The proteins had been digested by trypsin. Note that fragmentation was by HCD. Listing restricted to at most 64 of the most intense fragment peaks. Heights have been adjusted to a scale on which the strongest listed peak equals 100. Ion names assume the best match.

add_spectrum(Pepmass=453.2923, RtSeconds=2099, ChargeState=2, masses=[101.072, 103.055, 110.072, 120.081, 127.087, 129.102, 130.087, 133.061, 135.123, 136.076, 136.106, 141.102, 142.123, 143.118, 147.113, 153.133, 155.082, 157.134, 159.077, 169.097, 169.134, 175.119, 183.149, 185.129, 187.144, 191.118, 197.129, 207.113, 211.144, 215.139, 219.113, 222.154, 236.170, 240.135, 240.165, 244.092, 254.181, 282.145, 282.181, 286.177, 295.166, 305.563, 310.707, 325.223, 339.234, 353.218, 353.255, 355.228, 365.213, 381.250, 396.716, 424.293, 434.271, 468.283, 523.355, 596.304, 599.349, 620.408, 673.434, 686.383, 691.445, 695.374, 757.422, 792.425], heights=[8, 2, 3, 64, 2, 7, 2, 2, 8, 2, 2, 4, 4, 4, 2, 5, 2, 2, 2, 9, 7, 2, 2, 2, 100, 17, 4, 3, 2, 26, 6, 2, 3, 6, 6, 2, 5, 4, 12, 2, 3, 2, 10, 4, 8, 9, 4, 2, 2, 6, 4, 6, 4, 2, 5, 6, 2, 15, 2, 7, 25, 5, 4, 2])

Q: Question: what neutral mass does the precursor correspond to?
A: Neutral mass: 904.570 Da; formula: (m/z − 1.00728) × 2.

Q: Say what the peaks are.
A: y1 +K(+6) at 153.133; y2 +S at 240.165; y3 +V at 339.234; y5 +AL at 523.355; y6 +P at 620.408; y6 2+ at 310.707; y7 +A at 691.445; b2 +TI at 215.139; b3 +A at 286.177; y1-H2O at 135.123; y1-NH3 at 136.106; y2-H2O at 222.154; y7-H2O at 673.434; b2-H2O at 197.129; a2 at 187.144; internal AP-CO at 141.102; internal IA-CO at 157.134; internal AP at 169.097; internal IA at 185.129; internal APA at 240.135; internal IAP at 282.181; internal IAPA at 353.218; internal PALV at 381.250; internal PALVS at 468.283

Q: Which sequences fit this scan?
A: TIAPALVSK(+6) - 99%